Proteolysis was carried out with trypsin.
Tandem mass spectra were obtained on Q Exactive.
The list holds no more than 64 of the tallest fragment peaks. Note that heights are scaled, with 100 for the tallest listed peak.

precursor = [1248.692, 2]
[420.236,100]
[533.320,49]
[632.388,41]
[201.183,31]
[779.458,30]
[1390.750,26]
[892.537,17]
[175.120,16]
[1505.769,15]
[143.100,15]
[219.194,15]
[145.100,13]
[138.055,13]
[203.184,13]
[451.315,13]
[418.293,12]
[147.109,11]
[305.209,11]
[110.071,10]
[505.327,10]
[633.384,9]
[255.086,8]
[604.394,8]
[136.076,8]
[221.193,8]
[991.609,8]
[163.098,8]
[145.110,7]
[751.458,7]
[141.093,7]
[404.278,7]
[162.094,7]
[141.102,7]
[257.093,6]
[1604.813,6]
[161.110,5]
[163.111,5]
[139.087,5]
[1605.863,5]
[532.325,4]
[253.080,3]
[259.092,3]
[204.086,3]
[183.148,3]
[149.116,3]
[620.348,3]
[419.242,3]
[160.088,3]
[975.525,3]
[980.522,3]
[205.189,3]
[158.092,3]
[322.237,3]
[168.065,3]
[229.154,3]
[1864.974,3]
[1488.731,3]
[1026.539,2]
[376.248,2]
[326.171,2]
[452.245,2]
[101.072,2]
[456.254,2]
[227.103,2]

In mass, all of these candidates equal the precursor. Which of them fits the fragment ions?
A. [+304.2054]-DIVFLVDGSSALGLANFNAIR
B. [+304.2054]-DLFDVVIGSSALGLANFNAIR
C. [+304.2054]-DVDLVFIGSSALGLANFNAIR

The answer is A.

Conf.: 0.99
Assigned peaks:
m/z 420.236: b1
m/z 533.320: b2
m/z 632.388: b3
m/z 779.458: b4
m/z 1390.750: y14
m/z 892.537: b5
m/z 175.120: y1
m/z 1505.769: y15
m/z 305.209: whole tag
m/z 505.327: a2
m/z 604.394: a3
m/z 991.609: b6
m/z 751.458: a4
m/z 1604.813: y16
m/z 620.348: y5
m/z 975.525: y9
m/z 158.092: y1-NH3
m/z 1864.974: y18
m/z 1488.731: y15-NH3
m/z 456.254: y4-NH3